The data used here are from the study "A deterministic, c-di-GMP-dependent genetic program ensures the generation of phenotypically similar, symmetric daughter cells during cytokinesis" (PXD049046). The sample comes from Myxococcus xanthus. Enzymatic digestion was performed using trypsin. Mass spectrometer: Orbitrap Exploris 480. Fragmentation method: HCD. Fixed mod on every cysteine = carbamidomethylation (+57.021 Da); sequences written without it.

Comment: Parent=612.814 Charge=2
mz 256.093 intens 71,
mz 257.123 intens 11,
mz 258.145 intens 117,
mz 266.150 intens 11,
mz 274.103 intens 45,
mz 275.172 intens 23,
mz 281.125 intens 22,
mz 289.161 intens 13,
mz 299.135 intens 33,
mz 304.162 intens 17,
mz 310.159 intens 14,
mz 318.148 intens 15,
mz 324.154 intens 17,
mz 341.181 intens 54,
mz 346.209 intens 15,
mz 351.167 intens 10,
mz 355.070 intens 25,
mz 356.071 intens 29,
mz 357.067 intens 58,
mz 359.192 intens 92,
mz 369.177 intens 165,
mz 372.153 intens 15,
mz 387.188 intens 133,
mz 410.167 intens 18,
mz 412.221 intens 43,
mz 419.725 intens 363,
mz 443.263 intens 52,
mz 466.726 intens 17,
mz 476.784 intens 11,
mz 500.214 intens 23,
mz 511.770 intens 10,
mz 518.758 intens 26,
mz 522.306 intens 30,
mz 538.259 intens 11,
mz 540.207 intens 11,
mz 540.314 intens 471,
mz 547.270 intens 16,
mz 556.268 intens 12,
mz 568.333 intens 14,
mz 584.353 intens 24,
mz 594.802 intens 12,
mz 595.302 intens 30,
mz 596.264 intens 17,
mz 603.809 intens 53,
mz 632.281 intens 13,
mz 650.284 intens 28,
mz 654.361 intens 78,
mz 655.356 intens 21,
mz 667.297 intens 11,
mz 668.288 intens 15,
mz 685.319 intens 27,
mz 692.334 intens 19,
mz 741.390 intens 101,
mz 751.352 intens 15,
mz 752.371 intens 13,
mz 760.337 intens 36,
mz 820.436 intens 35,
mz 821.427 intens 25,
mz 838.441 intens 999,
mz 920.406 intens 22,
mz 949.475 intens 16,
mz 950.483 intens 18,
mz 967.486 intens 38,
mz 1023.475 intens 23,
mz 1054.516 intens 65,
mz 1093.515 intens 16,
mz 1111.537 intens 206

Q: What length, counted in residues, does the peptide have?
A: The peptide has 13 residues.

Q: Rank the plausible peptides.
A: IGSEPSNPPAGAK, 99%

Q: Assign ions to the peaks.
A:
256.093 → int(GSE-H2O)
258.145 → b3
266.150 → int(PPA)
274.103 → int(GSE)
275.172 → y3
281.125 → int(PSN-H2O)
299.135 → int(PSN)
346.209 → y4
359.192 → a4
369.177 → b4-H2O
387.188 → b4
419.725 → y9++
443.263 → y5
518.758 → y11-H2O++
540.314 → y6
547.270 → y12-H2O++
556.268 → y12++
603.809 → precursor-H2O++
654.361 → y7
668.288 → b7-NH3
685.319 → b7
741.390 → y8
820.436 → y9-H2O
838.441 → y9
949.475 → y10-H2O
950.483 → y10-H2O iso1
967.486 → y10
1054.516 → y11
1111.537 → y12

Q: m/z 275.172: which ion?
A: The ion y3 gives the peak at m/z 275.172; it corresponds to the last 3 residues (GAK), charge 1+.

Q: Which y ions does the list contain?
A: y3, y4, y5, y6, y7, y8, y9, y10, y11 and y12.

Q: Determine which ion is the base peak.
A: m/z: 838.441 | Ion: y9 | Description: the last 9 residues (PSNPPAGAK), charge 1+